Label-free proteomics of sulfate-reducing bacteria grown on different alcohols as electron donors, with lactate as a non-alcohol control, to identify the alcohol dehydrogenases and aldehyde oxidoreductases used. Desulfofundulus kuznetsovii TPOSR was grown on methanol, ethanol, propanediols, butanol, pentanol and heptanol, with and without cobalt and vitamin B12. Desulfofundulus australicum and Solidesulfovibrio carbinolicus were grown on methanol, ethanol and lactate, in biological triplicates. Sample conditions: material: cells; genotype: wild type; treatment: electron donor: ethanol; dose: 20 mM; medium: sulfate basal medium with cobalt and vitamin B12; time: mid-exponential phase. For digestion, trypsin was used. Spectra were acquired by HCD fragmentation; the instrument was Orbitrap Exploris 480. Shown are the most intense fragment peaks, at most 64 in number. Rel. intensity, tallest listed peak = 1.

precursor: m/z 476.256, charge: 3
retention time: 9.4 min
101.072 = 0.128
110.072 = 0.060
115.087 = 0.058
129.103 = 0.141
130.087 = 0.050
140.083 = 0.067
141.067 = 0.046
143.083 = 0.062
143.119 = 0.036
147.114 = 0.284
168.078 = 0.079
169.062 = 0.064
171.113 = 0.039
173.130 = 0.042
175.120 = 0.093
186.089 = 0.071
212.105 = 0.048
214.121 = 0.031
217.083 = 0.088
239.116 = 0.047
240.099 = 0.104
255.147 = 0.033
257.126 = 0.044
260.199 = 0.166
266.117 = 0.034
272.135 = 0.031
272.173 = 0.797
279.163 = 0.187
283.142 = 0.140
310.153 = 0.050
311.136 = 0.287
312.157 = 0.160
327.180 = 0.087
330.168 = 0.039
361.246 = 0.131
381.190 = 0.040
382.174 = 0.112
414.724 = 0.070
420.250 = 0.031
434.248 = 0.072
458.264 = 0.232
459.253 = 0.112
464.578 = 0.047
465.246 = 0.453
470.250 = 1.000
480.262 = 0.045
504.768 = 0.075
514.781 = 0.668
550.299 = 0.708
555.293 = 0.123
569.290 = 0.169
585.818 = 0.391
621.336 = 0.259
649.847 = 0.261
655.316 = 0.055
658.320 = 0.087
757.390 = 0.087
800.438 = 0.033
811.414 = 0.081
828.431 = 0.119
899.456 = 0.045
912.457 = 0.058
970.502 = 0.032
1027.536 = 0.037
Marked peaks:
* 101.072 = a1
* 115.087 = int. AA-CO
* 143.083 = int. AA
* 143.119 = int. AV-CO
* 168.078 = b2-H2O
* 169.062 = b2-NH3
* 171.113 = int. AV
* 175.120 = y1
* 186.089 = b2
* 214.121 = int. AAA
* 239.116 = b3-H2O
* 240.099 = b3-NH3
* 255.147 = y2-NH3
* 257.126 = b3
* 272.135 = int. DR
* 272.173 = y2
* 279.163 = y4^2
* 310.153 = b4-H2O
* 311.136 = b4-NH3
* 381.190 = b5-H2O
* 382.174 = b5-NH3
* 414.724 = y7^2
* 465.246 = y8^2
* 470.250 = prec-H2O^3
* 480.262 = b6-H2O
* 504.768 = b11-H2O^2
* 514.781 = y9^2
* 550.299 = y10^2
* 569.290 = b12-H2O^2
* 585.818 = y11^2
* 621.336 = y12^2
* 649.847 = y13^2
* 655.316 = y5-NH3
* 811.414 = y7-NH3
* 828.431 = y7
* 912.457 = y8-NH3
Suggested sequence: QGAAAVTGVDREPR
Probability: 0.99
Chemical formula: C58H99N21O21; Calculated mass: 1425.7324 Da; Share of listed intensity explained: 73%; Bonds covered: 10 of 13; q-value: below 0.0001; Precursor neutral mass: 1425.746 Da